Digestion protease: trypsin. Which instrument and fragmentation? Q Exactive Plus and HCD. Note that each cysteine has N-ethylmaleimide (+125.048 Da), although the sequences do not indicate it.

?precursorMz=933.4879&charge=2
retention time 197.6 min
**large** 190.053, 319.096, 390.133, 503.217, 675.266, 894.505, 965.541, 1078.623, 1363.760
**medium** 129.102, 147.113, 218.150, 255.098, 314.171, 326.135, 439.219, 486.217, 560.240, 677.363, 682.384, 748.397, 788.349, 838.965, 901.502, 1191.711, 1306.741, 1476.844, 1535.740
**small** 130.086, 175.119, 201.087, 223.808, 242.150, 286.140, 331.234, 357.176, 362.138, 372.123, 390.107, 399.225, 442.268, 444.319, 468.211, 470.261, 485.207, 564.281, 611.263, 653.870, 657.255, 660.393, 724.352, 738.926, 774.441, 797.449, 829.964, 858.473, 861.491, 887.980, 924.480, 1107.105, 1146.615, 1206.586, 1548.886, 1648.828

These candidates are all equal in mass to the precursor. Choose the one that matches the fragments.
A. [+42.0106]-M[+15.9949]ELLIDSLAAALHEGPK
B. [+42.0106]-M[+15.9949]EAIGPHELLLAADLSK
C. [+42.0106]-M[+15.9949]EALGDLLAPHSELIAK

C, [+42.0106]-M[+15.9949]EALGDLLAPHSELIAK. Matched b and y ions stand at 5 for A, 14 for B and 28 for C.

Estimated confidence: 0.99
Peak annotations: 147.113: y1, 218.150: y2, 331.234: y3, 444.319: y4, 660.393: y6, 797.449: y7, 894.505: y8, 965.541: y9, 1078.623: y10, 1191.711: y11, 1306.741: y12, 653.870: y12(2+), 1363.760: y13, 682.384: y13(2+), 1476.844: y14, 738.926: y14(2+), 774.441: y15(2+), 838.965: y16(2+), 190.053: b1, 319.096: b2, 390.133: b3, 503.217: b4, 560.240: b5, 675.266: b6, 788.349: b7, 1206.586: b11, 1535.740: b14, 1648.828: b15, 129.102: y1-H2O, 130.086: y1-NH3, 829.964: y16-H2O(2+), 255.098: b2-CH4SO, 326.135: b3-CH4SO, 372.123: b3-H2O, 439.219: b4-CH4SO, 485.207: b4-H2O, 611.263: b6-CH4SO, 657.255: b6-H2O, 724.352: b7-CH4SO, 362.138: a3, 924.480: precursor-H2O(2+), 201.087: EA internal, 242.150: ALG internal, 286.140: LGD internal, 314.171: EAL internal, 357.176: ALGD internal, 399.225: LGDL internal, 564.281: PHSEL internal, 677.363: PHSELI internal